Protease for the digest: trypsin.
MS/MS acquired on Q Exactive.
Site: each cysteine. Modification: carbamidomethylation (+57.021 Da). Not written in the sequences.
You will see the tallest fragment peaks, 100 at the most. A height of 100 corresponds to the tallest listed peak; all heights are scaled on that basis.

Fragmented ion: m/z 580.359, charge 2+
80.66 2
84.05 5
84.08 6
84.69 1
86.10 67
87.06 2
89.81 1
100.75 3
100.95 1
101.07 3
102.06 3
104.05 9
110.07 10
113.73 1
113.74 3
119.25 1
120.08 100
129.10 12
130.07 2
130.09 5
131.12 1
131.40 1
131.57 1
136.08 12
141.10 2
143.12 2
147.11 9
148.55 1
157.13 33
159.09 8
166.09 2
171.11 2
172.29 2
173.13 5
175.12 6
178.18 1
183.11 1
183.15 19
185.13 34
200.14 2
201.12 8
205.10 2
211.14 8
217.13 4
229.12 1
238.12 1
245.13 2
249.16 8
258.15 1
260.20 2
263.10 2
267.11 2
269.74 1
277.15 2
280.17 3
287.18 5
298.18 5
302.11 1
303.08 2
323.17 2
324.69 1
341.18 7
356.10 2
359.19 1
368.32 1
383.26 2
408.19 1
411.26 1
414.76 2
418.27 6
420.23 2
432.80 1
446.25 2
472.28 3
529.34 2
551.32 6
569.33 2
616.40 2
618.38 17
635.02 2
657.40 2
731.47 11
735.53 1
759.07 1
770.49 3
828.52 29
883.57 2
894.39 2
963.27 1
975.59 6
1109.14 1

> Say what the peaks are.
147.11 y1 +K, 260.20 y2 +I, 418.27 y4 +SA, 618.38 y6 +SI, 731.47 y7 +I, 828.52 y8 +P, 414.76 y8 2+, 975.59 y9 +F, 185.13 b2 +AL, 129.10 y1-H2O, 130.09 y1-NH3, 157.13 a2, 173.13 int(IS-CO), 183.11 int(IS-H2O), 183.15 int(PI-CO), 201.12 int(IS), 211.14 int(PI), 217.13 int(FP-CO), 245.13 int(FP), 280.17 int(PIS-H2O), 298.18 int(PIS), 359.19 int(SISA), 411.26 int(PISI), 569.33 int(PISISA), 84.08 K-NH3 immonium, 86.10 L/I immonium, 120.08 F immonium

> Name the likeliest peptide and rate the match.
ALFPISISAIK (almost certain)

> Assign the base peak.
The peak at m/z 120.08 is assigned to F immonium, which represents the immonium ion of phenylalanine.

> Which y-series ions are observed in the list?
y1, y2, y4, y6, y7, y8 and y9.

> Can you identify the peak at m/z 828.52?
That peak, m/z 828.52, is y8: the last 8 residues (PISISAIK), charge 1+.